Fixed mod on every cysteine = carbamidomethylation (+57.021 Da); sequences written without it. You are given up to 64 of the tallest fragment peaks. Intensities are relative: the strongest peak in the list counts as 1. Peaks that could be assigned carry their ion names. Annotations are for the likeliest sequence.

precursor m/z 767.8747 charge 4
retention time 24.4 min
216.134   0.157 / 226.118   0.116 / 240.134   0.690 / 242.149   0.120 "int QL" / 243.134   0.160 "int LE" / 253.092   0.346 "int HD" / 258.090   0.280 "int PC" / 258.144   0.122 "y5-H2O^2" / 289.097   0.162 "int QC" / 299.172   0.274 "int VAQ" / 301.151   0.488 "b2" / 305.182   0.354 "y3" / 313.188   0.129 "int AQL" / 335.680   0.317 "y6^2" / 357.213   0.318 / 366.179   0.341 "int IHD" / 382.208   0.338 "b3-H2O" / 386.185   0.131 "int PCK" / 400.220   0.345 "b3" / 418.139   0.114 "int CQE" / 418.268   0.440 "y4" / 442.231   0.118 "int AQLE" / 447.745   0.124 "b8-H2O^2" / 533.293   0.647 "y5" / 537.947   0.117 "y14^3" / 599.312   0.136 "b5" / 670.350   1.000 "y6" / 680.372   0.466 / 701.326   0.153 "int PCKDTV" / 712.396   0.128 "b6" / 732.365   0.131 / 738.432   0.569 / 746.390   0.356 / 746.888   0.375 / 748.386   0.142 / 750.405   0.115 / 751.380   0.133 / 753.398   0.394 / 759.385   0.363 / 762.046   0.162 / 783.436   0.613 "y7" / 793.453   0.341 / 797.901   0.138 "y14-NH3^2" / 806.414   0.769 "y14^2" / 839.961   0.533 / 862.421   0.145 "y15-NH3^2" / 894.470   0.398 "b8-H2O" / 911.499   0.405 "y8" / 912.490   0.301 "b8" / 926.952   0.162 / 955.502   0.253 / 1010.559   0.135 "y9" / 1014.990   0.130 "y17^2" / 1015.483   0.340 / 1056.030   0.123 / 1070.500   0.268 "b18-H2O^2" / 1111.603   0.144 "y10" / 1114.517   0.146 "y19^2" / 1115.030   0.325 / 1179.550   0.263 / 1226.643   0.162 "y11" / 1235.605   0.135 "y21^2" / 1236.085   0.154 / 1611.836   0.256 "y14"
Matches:
1. [Carbamyl]-EKVAQLEAQCQEPCKDTVQIHDITGK	almost certain
Formula: C127H210N38O46S2
Monoisotopic mass: 3067.4703 Da
Mass error: -0.2 ppm
Matched intensity: 61%
Cleavages seen: 17 of 25
Protein match: Fibrinogen gamma chain (FGG, P02679)
Protein positions: 152-177
Observed mass: 3067.470 Da
Order not fixed by the main ion series: E1-K2, A4-Q5, C10-E12, P13-K15, T24-K26

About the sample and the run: The biological source of the sample is Homo sapiens. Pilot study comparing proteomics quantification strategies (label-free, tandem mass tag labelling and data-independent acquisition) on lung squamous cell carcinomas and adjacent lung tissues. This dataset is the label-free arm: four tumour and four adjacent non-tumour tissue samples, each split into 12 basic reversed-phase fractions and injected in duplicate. Recorded for this sample: material: lung tissue; clinical group: lung squamous cell carcinoma tumor; method: label-free LC-MS/MS, Q Exactive, basic reversed-phase fractionation; fraction: bRPLC fraction 09. Cleaved with trypsin. Fragmentation used: HCD.